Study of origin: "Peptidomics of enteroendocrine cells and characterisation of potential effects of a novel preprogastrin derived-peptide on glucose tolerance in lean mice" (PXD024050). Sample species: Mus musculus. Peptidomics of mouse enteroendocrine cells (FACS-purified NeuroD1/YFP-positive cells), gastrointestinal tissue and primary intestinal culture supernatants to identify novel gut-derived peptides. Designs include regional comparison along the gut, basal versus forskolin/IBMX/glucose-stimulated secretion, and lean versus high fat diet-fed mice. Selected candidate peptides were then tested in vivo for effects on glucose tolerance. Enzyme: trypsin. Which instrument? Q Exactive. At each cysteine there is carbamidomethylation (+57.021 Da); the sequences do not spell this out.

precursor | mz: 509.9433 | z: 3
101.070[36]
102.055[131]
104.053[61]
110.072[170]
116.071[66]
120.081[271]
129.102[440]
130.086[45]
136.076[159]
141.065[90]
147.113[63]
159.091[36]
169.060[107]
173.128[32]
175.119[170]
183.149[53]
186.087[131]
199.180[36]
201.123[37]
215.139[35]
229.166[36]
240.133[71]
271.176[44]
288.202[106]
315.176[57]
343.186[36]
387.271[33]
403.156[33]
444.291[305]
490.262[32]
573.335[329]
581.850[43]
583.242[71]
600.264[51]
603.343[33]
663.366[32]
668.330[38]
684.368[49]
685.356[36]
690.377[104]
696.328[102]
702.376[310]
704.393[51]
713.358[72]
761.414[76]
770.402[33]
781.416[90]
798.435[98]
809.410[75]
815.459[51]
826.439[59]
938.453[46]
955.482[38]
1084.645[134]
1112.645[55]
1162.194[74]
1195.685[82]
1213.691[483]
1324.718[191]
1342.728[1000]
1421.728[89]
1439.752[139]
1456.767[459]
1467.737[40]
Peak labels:
y1: 175.119
y2: 288.202
y3: 387.271
y4: 444.291
y5: 573.335
y6: 702.376
y7: 815.459
y9: 1084.645
y10: 1213.691
y11: 1342.728
y12: 1456.767
b2: 186.087
b6: 713.358
b7: 826.439
b8: 955.482
y2-17: 271.176
y6-18: 684.368
y6-17: 685.356
y7-17: 798.435
y10-18: 1195.685
y11-18: 1324.718
y12-17: 1439.752
b2-17: 169.060
b5-17: 583.242
b6-17: 696.328
b7-17: 809.410
b8-17: 938.453
immonium E: 102.055
Leading candidate: ANEERLLEEGVLR
ID confidence: 0.99
Runners-up: none close
Theoretical neutral mass: 1526.8053 Da
Precursor mass error: +1.8 ppm
Explained intensity: 64%
Bond coverage: 11 of 12
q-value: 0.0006